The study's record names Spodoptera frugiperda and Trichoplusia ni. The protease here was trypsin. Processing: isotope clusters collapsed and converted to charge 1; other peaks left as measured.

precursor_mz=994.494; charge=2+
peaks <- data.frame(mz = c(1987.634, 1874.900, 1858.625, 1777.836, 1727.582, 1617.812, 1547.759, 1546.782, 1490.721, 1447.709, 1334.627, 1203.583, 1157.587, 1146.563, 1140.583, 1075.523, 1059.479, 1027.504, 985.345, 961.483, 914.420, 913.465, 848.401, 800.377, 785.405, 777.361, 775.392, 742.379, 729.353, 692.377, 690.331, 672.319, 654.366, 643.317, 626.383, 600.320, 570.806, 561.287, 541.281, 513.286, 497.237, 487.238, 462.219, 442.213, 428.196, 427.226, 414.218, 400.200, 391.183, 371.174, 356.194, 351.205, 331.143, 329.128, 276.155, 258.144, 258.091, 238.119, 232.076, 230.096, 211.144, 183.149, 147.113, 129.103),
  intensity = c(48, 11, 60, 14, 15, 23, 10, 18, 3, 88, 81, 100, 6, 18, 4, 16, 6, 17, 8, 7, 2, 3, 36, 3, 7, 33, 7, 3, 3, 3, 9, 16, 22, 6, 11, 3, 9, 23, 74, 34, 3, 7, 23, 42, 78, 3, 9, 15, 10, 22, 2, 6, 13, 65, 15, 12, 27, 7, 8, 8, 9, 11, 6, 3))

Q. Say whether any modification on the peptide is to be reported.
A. Yes: carbamidomethylation on C3.

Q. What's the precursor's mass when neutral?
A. It is 1986.973 Da, since (m/z − 1.00728) × 2 gives that value.

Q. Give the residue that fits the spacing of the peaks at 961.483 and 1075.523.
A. The gap comes to 114.040. The residue that fits is asparagine (N), residue mass 114.043.

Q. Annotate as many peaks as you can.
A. 147.113 [y1 +K], 276.155 [y2 +E], 391.183 [y3 +D], 462.219 [y4 +A], 561.287 [y5 +V], 690.331 [y6 +E], 777.361 [y7 +S], 848.401 [y8 +A], 961.483 [y9 +I], 1075.523 [y10 +N], 1146.563 [y11 +A], 1203.583 [y12 +G], 1334.627 [y13 +M], 1447.709 [y14 +L], 1546.782 [y15 +V], 1617.812 [y16 +A], 1777.836 [y17 +C[Carbamidomethyl]], 1874.900 [y18 +P], 211.144 [b2 +IP], 371.174 [b3 +C[Carbamidomethyl]], 442.213 [b4 +A], 541.281 [b5 +V], 654.366 [b6 +L], 785.405 [b7 +M], 913.465 [b9 +GA], 1027.504 [b10 +N], 1140.583 [b11 +I], 129.103 [y1-H2O], 258.144 [y2-H2O], 672.319 [y6-H2O], 183.149 [a2], 414.218 [a4], 513.286 [a5], 230.096 [int. PC[Carbamidomethyl]-CO], 232.076 [int. C[Carbamidomethyl]A], 258.091 [int. PC[Carbamidomethyl]], 329.128 [int. PC[Carbamidomethyl]A], 331.143 [int. C[Carbamidomethyl]AV], 356.194 [int. GANI], 428.196 [int. PC[Carbamidomethyl]AV]

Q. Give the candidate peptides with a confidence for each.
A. IPC[Carbamidomethyl]AVLMGANIASEVADEK
Conf.: firm, 99%

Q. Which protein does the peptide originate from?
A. Glycerol-3-phosphate dehydrogenase [NAD(+)] (LOC113500918, A0A7E5WB60, Trichoplusia ni), residues 147 to 165.

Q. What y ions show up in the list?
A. y1, y2, y3, y4, y5, y6, y7, y8, y9, y10, y11, y12, y13, y14, y15, y16, y17 and y18.

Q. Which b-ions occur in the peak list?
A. b2, b3, b4, b5, b6, b7, b9, b10 and b11.

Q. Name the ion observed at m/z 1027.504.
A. Ion: b10. m/z: 1027.504. Corresponds to the first 10 residues (IPCAVLMGAN), charge 1+.